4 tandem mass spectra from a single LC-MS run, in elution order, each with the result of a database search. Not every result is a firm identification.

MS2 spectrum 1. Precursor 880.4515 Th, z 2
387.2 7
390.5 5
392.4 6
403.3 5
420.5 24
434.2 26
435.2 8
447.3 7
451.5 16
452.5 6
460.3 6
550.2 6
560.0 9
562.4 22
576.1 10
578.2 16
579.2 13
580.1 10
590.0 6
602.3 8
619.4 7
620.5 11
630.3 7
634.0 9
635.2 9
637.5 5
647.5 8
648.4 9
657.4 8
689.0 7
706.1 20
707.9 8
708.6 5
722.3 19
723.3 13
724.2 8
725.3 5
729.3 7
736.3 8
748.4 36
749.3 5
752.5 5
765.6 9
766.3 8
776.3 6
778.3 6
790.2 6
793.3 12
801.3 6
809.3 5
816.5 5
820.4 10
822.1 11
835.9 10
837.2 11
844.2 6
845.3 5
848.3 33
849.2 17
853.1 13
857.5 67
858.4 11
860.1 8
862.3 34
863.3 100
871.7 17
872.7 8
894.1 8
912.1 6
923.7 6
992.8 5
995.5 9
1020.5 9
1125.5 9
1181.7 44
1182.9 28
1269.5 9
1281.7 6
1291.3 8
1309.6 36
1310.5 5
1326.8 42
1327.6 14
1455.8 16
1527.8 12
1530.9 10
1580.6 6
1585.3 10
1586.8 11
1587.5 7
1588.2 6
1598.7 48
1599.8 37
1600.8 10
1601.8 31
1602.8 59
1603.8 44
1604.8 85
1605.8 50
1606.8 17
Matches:
1. [TMTpro]-EGSGSS[Formyl]GTGEQK[TMTpro] 0.70
2. [TMTpro]-EGSGSSGT[Formyl]GEQK[TMTpro] 0.15
3. something else 0.15
Identified fragments (first sequence): b1 = 434.2; b1 iso1 = 435.2; y1 = 451.5; y1 iso1 = 452.5; y2-17 = 562.4; b3 = 578.2; b4 or y10(2+) = 635.2; y3 = 708.6; b5 = 722.3; y4 = 765.6; precursor-18(2+) = 871.7; y6 = 923.7; b8 = 995.5; y8 = 1125.5; b10 = 1181.7; y10 = 1269.5; a11 = 1281.7; b11 = 1309.6; b11 iso1 = 1310.5; y11 = 1326.8; y11 iso1 = 1327.6

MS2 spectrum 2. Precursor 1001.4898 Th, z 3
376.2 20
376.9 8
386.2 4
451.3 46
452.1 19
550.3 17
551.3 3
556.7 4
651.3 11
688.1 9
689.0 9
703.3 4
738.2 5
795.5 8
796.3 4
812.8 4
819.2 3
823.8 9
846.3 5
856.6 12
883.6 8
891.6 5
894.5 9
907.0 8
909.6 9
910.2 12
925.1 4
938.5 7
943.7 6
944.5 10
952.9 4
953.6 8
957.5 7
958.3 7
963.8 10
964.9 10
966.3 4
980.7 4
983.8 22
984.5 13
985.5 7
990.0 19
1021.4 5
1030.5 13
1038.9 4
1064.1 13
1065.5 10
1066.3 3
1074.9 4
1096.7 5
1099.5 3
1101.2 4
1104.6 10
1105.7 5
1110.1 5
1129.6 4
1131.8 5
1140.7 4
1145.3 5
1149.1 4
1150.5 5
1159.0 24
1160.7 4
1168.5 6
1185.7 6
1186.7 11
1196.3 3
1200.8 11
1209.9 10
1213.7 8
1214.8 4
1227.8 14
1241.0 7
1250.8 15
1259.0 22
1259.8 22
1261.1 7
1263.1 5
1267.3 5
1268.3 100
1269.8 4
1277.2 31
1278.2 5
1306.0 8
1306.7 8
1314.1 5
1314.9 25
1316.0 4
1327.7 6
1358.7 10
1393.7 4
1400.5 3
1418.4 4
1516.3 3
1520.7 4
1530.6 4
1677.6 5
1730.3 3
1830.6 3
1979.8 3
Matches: no confident match

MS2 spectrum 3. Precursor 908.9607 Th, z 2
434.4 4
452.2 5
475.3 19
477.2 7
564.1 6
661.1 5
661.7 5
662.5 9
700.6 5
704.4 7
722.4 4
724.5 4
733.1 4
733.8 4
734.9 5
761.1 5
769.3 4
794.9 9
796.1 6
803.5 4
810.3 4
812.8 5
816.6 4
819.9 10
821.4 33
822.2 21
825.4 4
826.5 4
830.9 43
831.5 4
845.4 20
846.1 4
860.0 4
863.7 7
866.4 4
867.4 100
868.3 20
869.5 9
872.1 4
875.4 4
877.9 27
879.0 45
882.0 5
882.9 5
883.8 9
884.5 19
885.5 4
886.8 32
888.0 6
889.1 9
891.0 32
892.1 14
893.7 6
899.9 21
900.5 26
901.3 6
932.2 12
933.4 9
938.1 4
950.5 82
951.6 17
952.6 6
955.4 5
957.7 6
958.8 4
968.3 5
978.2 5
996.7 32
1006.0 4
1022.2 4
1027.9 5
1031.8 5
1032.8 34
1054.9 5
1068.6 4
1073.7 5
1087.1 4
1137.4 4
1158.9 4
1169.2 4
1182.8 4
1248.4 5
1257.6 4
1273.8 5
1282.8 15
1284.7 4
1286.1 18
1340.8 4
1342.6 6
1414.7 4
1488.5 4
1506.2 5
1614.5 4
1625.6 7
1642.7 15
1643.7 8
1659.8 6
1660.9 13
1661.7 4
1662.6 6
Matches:
1. [TMTpro]-GILAADESVGTMGNR + a sodium ion in place of a proton (+21.982 Da) (site open) 0.90
Identified fragments: b2 = 475.3; y4 = 477.2; y8-18 = 803.5; y8 = 821.4; y8 iso1 = 822.2; b6 = 867.4; b6 iso1 = 868.3; precursor-18(2+) = 899.9; y9 = 950.5; y9 iso1 = 951.6; b7 = 996.7; b9 = 1182.8; b11 = 1340.8; y13 = 1342.6; b14 = 1642.7; b14 iso1 = 1643.7

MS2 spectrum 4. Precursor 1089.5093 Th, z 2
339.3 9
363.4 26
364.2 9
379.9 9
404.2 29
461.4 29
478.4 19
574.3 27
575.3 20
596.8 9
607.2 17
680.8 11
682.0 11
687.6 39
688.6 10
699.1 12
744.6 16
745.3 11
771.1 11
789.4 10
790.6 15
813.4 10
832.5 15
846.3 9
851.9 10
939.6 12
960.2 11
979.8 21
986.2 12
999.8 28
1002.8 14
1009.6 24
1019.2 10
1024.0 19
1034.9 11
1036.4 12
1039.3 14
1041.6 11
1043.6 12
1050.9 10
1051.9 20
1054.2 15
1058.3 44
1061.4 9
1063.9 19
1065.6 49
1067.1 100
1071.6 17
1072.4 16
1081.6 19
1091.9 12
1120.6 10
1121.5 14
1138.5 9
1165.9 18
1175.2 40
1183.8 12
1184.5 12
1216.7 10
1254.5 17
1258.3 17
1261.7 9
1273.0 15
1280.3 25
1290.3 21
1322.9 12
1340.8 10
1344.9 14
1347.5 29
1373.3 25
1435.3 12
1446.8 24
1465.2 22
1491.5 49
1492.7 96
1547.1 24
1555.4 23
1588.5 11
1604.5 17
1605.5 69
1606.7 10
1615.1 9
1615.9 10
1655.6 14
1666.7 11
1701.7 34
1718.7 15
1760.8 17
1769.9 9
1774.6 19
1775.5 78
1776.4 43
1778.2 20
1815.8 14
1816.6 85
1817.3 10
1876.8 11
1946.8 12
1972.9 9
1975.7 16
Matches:
1. [TMTpro]-VGLIGSC[Carbamidomethyl]T[Formyl]NSSYEDMGR 0.80
2. [TMTpro]-VGLIGS[Formyl]C[Carbamidomethyl]TNSSYEDMGR 0.05
Identified fragments (first sequence): y3 = 363.4; b1 = 404.2; b2 = 461.4; y4 = 478.4; b3 = 574.3; y5 = 607.2; b4 = 687.6; b4 iso1 = 688.6; b5 = 744.6; b6-18 = 813.4; y9 = 1058.3; b8 = 1120.6; b9-18 = 1216.7; y11 = 1347.5; y13 = 1491.5; y14 = 1604.5; y16 = 1774.6; b14 = 1815.8; b15 = 1946.8

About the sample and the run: Sample source (organism): Mus musculus. Conditions of this sample: material: liver; mixed channels: liver from 8 mouse strains (129S1/SvImJ, A/J, C57BL/6J, CAST/EiJ, NOD/ShiLtJ, NZO/HlLtJ, PWK/PhJ, WSB/EiJ). The sample was digested using trypsin. The mass spectrometer used was Orbitrap Eclipse, with CID as the fragmentation method. Fragment masses are of low resolution, good to about 0.5 m/z.